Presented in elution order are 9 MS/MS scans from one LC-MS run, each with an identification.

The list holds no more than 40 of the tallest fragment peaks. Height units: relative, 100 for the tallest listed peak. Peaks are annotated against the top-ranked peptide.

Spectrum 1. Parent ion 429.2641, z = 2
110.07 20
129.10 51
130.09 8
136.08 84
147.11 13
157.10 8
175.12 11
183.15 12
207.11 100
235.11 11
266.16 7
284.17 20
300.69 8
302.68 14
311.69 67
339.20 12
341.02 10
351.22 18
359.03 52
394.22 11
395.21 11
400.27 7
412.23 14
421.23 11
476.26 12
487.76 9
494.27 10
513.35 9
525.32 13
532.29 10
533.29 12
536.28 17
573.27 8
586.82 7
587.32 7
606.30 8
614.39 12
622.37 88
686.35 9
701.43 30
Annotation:
175.12,y1
400.27,y3
513.35,y4
701.43,y6
351.22,y6++
157.10,b2
129.10,a2
Best hit: GVSTLKPR (prob. 0.98)
Monoisotopic mass: 856.5131 Da
Matched intensity: 16%
Backbone bonds with an ion: 4 of 7
From protein: DNA topoisomerase (ATP-hydrolyzing) (Celly_2984, F0RCR9)
Protein's organism: Cellulophaga lytica
Precursor neutral mass: 856.514 Da

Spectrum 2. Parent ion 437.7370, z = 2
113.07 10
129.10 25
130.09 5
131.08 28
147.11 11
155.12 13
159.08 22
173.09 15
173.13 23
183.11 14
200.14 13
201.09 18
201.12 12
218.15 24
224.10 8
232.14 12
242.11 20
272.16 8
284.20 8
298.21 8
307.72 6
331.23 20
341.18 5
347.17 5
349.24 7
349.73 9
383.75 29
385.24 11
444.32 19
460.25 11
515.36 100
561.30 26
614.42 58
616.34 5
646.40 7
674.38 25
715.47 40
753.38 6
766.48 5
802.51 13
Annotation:
232.14,y2
347.17,y3
460.25,y4
561.30,y5
674.38,y6
201.09,b2
173.09,a2
Best hit: AELTLDGR (prob. 0.99)
Monoisotopic mass: 873.4556 Da
Matched intensity: 16%
Backbone bonds with an ion: 5 of 7
From protein: Gliding motility-associated protein GldM (Celly_0757, F0RCB2)
Protein's organism: Cellulophaga lytica
Precursor neutral mass: 873.459 Da
Probably mixed in: ASTVALIAK, charge 2, m/z 437.27; its peaks: y1 147.11, b2 159.08, y2 218.15, y3 331.23, y4 444.32, y5 515.36, y6 614.42, y7 715.47, y8 802.51

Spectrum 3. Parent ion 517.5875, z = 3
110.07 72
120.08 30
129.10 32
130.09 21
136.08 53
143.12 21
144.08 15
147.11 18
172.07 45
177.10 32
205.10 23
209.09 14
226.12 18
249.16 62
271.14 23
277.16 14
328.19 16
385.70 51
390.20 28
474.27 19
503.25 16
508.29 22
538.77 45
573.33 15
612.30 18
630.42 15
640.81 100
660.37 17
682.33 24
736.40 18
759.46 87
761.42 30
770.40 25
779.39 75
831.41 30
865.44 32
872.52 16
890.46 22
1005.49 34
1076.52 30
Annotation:
147.11,y1
660.37,y5
761.42,y6
890.46,y7
1005.49,y8
503.25,y8++
1076.52,y9
538.77,y9++
612.30,y10++
640.81,y11++
172.07,b2
271.14,b3
129.10,y1-H2O
130.09,y1-NH3
144.08,a2
120.08,F immonium
Best hit: NGVGFADETEDRLK (prob. 0.99)
Monoisotopic mass: 1549.7372 Da
Matched intensity: 39%
Backbone bonds with an ion: 9 of 13
From protein: Glycerophosphoryl diester phosphodiesterase membrane domain-containing protein (Celly_0763, F0RCB8)
Protein's organism: Cellulophaga lytica
Precursor neutral mass: 1549.741 Da

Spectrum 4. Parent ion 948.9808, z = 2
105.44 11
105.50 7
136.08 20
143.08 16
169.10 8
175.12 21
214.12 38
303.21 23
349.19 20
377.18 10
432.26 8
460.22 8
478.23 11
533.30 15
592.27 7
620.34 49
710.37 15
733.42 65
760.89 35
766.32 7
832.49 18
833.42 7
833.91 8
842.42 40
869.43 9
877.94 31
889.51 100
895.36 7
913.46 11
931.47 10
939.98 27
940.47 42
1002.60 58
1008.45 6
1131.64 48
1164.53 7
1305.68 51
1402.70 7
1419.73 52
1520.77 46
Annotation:
175.12,y1
303.21,y2
432.26,y3
533.30,y4
620.34,y5
733.42,y6
832.49,y7
889.51,y8
1002.60,y9
1131.64,y10
1305.68,y11
1419.73,y12
710.37,y12++
1520.77,y13
760.89,y13++
842.42,y14++
877.94,y15++
913.46,y16++
143.08,b2
214.12,b3
377.18,b4
478.23,b5
592.27,b6
766.32,b7
895.36,b8
1008.45,b9
1164.53,b11
1402.70,y12-NH3
833.42,y14-H2O++
833.91,y14-NH3++
869.43,y15-NH3++
460.22,b5-H2O
349.19,a4
939.98,prec-H2O++
940.47,prec-NH3++
136.08,Y immonium
Best hit: AAAYTNC[+71.0371]ELGVLSTEKR (prob. 0.90)
From protein: Fumarate hydratase class II (fumC, F0RAG1)
Protein's organism: Cellulophaga lytica
Precursor neutral mass: 1895.947 Da

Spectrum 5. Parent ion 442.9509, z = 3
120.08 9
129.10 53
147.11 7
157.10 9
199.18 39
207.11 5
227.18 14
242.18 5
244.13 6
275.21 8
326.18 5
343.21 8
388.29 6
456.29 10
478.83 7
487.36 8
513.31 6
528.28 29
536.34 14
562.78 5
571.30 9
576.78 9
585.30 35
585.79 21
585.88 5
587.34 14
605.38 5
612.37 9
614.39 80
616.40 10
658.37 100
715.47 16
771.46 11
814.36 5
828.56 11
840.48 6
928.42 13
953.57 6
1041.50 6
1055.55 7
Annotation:
147.11,y1
275.21,y2
388.29,y3
487.36,y4
616.40,y5
715.47,y6
828.56,y7
478.83,y8++
536.34,y9++
585.88,y10++
614.39,y11++
157.10,b2
612.37,b6
840.48,b8
605.38,y11-H2O++
129.10,a2
242.18,int(KI)
244.13,int(DK)
Best hit: VGVDKIVEVLKK (prob. 0.99)
Monoisotopic mass: 1325.8282 Da
Matched intensity: 42%
Backbone bonds with an ion: 11 of 11
From protein: DUF4272 domain-containing protein (Celly_3087, F0RDG2)
Protein's organism: Cellulophaga lytica
Precursor neutral mass: 1325.831 Da
Probably mixed in: IIAMIPAR, charge 2, m/z 442.77; its peaks: b2 227.18, y3 343.21, y4 456.29, y5 587.34, y6 658.37, y7 771.46

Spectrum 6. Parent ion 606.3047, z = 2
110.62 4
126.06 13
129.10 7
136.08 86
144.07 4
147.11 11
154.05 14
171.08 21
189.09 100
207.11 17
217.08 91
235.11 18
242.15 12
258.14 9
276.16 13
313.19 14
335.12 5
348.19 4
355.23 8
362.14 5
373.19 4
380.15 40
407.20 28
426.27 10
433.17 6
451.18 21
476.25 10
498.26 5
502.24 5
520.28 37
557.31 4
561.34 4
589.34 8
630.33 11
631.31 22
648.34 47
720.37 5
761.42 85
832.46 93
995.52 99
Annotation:
147.11,y1
276.16,y2
407.20,y3
520.28,y4
648.34,y5
761.42,y6
832.46,y7
995.52,y8
498.26,y8++
217.08,b2
380.15,b3
451.18,b4
129.10,y1-H2O
258.14,y2-H2O
630.33,y5-H2O
631.31,y5-NH3
362.14,b3-H2O
433.17,b4-H2O
189.09,a2
207.11,int(YA-CO)
235.11,int(YA)
242.15,int(IQ)
313.19,int(AIQ)
348.19,int(YAI)
355.23,int(IQL)
373.19,int(QLM)
426.27,int(AIQL)
476.25,int(YAIQ)
502.24,int(QLME)
136.08,Y immonium
Best hit: SEYAIQLMEK (prob. 0.99)
Monoisotopic mass: 1210.5904 Da
Matched intensity: 92%
Backbone bonds with an ion: 8 of 9
From protein: Small ribosomal subunit protein uS4 (rpsD, F0RF17)
Protein's organism: Cellulophaga lytica
Precursor neutral mass: 1210.595 Da

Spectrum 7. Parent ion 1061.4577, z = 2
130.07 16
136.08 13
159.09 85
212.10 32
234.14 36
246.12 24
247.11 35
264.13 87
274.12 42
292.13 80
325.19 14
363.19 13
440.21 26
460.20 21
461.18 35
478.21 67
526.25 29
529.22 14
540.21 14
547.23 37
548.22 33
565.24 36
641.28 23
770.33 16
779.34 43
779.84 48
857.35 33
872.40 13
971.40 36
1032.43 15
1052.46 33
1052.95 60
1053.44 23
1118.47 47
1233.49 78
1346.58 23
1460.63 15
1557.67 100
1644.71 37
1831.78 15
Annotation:
234.14,y2
363.19,y3
526.25,y4
641.28,y5
770.33,y6
857.35,y7
971.40,y8
1118.47,y9
1233.49,y10
1346.58,y11
1460.63,y12
1557.67,y13
779.34,y13++
1644.71,y14
292.13,b2
478.21,b3
565.24,b4
274.12,b2-H2O
460.20,b3-H2O
461.18,b3-NH3
547.23,b4-H2O
548.22,b4-NH3
872.40,b7-NH3
264.13,a2
1052.95,prec-NH3++
212.10,int(PN)
325.19,int(PNI)
440.21,int(PNID)
136.08,Y immonium
159.09,W immonium
779.84,y13++ isotope
Best hit: QYWSPNIDFNSEDYESK (prob. 0.99)
Monoisotopic mass: 2120.8963 Da
Matched intensity: 87%
Backbone bonds with an ion: 14 of 16
From protein: prolyl oligopeptidase (Celly_1179, F0RG41)
Protein's organism: Cellulophaga lytica
Precursor neutral mass: 2120.901 Da

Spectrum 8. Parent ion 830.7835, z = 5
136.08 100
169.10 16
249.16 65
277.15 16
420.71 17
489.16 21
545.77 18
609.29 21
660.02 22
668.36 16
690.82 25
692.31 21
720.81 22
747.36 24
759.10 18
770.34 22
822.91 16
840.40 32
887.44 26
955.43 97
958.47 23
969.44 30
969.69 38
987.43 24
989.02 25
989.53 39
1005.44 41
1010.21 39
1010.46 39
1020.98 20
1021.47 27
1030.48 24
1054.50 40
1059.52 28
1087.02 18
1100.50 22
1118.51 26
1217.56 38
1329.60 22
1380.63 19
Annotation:
668.36,y5
840.40,y7
420.71,y7++
955.43,y8
1054.50,y9
1217.56,y10
609.29,y10++
1380.63,y11
690.82,y11++
747.36,y12++
277.15,b2
692.31,b5
1005.44,b8
1118.51,b9
987.43,b8-H2O
1100.50,b9-H2O
249.16,a2
169.10,int(PA)
136.08,Y immonium
Best hit: LYDYHPESIPAPYNHSNIDSDEVLYYVDGDFMSRK (prob. 0.90)
Monoisotopic mass: 4148.8738 Da
Matched intensity: 55%
Backbone bonds with an ion: 11 of 34
From protein: Homogentisate 12-dioxygenase (Celly_0865, F0RD10)
Protein's organism: Cellulophaga lytica
Precursor neutral mass: 4148.881 Da

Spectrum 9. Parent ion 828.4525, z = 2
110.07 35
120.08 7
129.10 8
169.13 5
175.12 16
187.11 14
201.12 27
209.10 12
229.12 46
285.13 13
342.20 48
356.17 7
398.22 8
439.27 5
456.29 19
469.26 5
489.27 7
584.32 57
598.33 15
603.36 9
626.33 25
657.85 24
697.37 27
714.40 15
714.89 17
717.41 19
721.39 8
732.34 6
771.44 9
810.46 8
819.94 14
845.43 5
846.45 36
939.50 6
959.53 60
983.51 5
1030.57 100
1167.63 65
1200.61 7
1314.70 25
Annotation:
175.12,y1
456.29,y4
603.36,y5
717.41,y6
846.45,y7
959.53,y8
1030.57,y9
1167.63,y10
584.32,y10++
1314.70,y11
657.85,y11++
714.40,y12++
229.12,b2
342.20,b3
489.27,b4
626.33,b5
697.37,b6
939.50,b8
1200.61,b10
439.27,y4-NH3
201.12,a2
598.33,a5
819.94,prec-NH3++
209.10,int(HA)
285.13,int(FH)
356.17,int(FHA)
398.22,int(LFH)
469.26,int(LFHA)
110.07,H immonium
120.08,F immonium
714.89,y12++ isotope
Best hit: DILFHALENFPAIR (prob. 0.99)
Monoisotopic mass: 1654.8831 Da
Matched intensity: 92%
Backbone bonds with an ion: 10 of 13
From protein: ribonucleoside-diphosphate reductase (Celly_1671, F0RAT9)
Protein's organism: Cellulophaga lytica
Precursor neutral mass: 1654.890 Da

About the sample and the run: Species listed for the study: Cellulophaga lytica and Pseudosulfitobacter pseudonitzschiae. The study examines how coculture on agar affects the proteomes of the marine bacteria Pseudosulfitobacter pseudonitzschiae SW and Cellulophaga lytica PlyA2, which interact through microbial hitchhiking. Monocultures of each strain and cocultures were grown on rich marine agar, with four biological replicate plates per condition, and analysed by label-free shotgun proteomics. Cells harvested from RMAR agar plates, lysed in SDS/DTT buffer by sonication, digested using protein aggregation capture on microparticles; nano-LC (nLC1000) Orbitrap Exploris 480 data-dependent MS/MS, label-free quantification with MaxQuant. Sample details: material: cells from agar colonies; medium: RMAR agar (1.2% agar). Protein digestion was performed with trypsin. Mass spectrometer: Orbitrap Exploris 480. Fragmentation method: HCD.